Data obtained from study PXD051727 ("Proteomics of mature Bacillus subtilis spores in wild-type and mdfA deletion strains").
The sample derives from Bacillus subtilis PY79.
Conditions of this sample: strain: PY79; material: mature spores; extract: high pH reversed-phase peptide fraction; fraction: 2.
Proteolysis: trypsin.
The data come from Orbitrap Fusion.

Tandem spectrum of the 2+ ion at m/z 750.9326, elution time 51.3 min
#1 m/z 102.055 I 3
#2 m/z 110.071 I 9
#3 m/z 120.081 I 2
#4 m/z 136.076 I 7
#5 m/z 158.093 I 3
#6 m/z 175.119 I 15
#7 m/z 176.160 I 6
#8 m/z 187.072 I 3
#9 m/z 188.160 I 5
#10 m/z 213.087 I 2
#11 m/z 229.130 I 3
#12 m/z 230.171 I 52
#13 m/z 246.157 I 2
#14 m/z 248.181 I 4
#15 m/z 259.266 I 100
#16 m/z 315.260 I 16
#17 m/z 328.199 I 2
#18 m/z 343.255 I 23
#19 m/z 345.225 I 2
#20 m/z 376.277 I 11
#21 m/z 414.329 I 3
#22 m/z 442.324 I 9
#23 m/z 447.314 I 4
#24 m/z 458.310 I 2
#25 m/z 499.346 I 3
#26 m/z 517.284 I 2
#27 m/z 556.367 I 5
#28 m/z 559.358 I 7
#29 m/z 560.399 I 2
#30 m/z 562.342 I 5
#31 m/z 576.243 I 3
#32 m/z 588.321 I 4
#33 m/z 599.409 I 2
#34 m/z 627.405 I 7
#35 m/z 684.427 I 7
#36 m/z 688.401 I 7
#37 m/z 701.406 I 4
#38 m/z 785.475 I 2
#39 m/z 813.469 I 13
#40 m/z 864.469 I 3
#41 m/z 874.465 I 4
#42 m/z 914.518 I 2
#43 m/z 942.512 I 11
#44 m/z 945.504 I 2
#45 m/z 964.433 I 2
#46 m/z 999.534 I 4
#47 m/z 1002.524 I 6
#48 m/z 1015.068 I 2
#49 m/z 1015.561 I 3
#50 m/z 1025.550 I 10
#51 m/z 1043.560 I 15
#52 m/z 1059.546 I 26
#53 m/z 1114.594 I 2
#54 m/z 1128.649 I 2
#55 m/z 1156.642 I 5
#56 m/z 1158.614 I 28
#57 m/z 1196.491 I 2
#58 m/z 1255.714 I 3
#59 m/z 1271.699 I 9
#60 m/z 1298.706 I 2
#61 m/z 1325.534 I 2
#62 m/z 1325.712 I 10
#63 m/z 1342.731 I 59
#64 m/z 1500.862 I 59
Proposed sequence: [+229.1629]-LVGGAGEETIVAR - very high
PTMs: a TMT 6/10/11-plex tag on the N-terminus; Molecular formula: C62[13C]4H114N17[15N]O21; Cleavages seen: 12 of 12; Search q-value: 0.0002; Source protein: Flotillin-like protein FloA (floA, P54466); Location: 163-175
Ions assigned: 102.055: E immonium; 158.093: y1-NH3; 175.119: y1; 229.130: y2-NH3; 230.171: intact tag; 246.157: y2; 315.260: a1; 328.199: y3-NH3; 343.255: b1; 345.225: y3; 414.329: a2; 442.324: b2; 458.310: y4; 499.346: b3; 556.367: b4; 559.358: y5; 599.409: a5; 627.405: b5; 684.427: b6; 688.401: y6; 785.475: a7; 813.469: b7; 874.465: y8; 914.518: a8; 942.512: b8; 945.504: y9; 1002.524: y10; 1015.561: a9; 1025.550: b9-H2O; 1043.560: b9; 1059.546: y11; 1128.649: a10; 1156.642: b10; 1158.614: y12; 1255.714: b11; 1500.862: p